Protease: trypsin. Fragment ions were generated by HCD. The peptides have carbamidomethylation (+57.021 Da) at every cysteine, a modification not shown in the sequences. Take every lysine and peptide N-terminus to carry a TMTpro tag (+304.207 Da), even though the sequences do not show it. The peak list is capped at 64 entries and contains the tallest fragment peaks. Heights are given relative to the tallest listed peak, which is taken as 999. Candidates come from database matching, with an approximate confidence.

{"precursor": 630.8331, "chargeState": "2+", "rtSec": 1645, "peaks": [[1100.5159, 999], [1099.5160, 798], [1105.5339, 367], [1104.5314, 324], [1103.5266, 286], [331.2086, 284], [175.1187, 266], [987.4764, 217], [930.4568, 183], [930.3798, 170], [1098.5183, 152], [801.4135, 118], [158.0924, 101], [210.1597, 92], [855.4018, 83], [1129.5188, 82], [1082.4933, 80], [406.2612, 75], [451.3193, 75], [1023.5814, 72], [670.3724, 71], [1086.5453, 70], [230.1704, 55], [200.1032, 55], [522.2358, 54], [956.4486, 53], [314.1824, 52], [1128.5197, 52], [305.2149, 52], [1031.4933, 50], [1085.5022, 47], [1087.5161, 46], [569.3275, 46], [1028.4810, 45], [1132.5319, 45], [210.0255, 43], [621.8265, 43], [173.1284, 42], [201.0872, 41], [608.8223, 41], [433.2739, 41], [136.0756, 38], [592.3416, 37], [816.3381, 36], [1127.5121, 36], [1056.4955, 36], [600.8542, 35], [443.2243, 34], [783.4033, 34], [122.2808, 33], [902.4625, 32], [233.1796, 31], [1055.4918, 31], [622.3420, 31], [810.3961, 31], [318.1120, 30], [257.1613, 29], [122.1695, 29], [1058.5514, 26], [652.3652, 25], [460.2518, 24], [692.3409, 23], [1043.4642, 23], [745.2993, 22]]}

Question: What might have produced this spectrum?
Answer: TYTMEGVR
Estimated confidence: secure, 99%

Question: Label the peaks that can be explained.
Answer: immonium Y (136.08), y1-17 (158.09), y1 (175.12), y2-17 (257.16), intact tag (305.21), y3-17 (314.18), int. MEG (318.11), y3 (331.21), b1 (406.26), y4-17 (443.22), y4 (460.25), b2 (569.33), prec-18(2+) (621.83), b3-18 (652.37), b3 (670.37), y6 (692.34), b4-18 (783.40), b4 (801.41), y7 (855.40), a5 (902.46), b5 (930.46), b6 (987.48), a7 (1058.55), b7 (1086.55)

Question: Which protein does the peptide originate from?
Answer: Kinesin-like protein KIF3B (Kif3b, Q61771), residues 103 to 110.

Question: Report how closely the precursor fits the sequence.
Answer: The expected m/z is 630.8325, making the error +0.9 ppm.